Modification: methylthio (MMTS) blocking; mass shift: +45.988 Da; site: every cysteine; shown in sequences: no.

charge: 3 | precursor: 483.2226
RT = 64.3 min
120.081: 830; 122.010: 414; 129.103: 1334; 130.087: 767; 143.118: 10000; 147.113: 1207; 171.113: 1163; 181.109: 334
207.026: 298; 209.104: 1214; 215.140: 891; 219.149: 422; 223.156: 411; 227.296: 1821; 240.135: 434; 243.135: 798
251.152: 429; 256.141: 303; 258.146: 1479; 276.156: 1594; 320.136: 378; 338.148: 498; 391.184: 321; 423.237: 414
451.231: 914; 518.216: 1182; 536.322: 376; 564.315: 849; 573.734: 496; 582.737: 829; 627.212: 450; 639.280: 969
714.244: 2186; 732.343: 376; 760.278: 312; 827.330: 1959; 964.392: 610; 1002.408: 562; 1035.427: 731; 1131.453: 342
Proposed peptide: GILEAHLSSCDEK
ID confidence: 0.99
Elemental formula: C59H98N16O22S2
Calculated mass: 1446.6483 Da
Share of listed intensity explained: 81%
Bond coverage: 10 of 12
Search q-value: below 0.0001
Neutral mass: 1446.646 Da
Order not shown by the fragments: G1-I2, S9-C10
Peaks accounted for: 147.113 -> y1, 276.156 -> y2, 391.184 -> y3, 627.212 -> y5, 714.244 -> y6, 827.330 -> y7, 964.392 -> y8, 1035.427 -> y9, 518.216 -> y9^2, 582.737 -> y10^2, 639.280 -> y11^2, 171.113 -> b2, 129.103 -> y1-H2O, 130.087 -> y1-NH3, 258.146 -> y2-H2O, 573.734 -> y10-H2O^2, 143.118 -> a2, 181.109 -> internal AH-CO, 209.104 -> internal AH, 215.140 -> internal LE-CO, 223.156 -> internal HL-CO, 243.135 -> internal LE, 251.152 -> internal HL, 320.136 -> internal EAH-H2O, 338.148 -> internal EAH, 451.231 -> internal LEAH

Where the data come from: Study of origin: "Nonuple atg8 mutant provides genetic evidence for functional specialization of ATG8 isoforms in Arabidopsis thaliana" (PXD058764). This one is from Arabidopsis thaliana. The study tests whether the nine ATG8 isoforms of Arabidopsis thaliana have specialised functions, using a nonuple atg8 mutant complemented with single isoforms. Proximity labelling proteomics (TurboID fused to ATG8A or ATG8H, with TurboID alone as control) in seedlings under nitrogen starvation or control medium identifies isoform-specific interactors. Sample details: strain: Col-0; material: seedlings, 7-day-old; extract: streptavidin pull-down of biotinylated proteins, on-bead trypsin digest. Digestion was done with trypsin. Instrument used: Orbitrap Exploris 480. Fragmentation used: HCD.